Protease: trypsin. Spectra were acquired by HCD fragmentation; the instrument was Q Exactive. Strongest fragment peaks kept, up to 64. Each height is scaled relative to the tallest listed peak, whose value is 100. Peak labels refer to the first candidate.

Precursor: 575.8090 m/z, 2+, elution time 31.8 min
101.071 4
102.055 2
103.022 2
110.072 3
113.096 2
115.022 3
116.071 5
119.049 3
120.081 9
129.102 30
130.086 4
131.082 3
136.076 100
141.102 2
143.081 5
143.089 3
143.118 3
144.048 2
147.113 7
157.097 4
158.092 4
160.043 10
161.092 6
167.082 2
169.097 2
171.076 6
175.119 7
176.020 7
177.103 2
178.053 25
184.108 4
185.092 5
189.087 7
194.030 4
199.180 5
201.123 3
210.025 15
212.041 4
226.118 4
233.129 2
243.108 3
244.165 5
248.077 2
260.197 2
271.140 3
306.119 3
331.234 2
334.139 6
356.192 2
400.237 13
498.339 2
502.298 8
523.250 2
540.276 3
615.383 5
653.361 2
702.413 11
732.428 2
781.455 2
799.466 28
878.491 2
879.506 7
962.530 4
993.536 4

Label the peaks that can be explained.
y1	147.11
y2	260.20
y3	331.23
y5	502.30
y6	615.38
y7	702.41
y8	799.47
y8++	400.24
y9	962.53
b2	189.09
y1-H2O	129.10
y1-NH3	130.09
y8-H2O	781.46
b2-H2O	171.08
b3-H2O	334.14
a2	161.09
internal PS-CO	157.10
internal PS-H2O	167.08
internal PS	185.09
internal SI	201.12
internal GNA	243.11
internal IGNA	356.19
internal PSIGNA	540.28
Y immonium	136.08

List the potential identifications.
STYPSIGNALK
How sure: 0.99

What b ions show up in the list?
b2.

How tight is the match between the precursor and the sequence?
With a calculated m/z of 575.8088, the error comes to +0.4 ppm.

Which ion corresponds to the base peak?
You are looking at Y immonium at m/z 136.076, which corresponds to the immonium ion of tyrosine.

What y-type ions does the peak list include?
y1, y2, y3, y5, y6, y7, y8 and y9.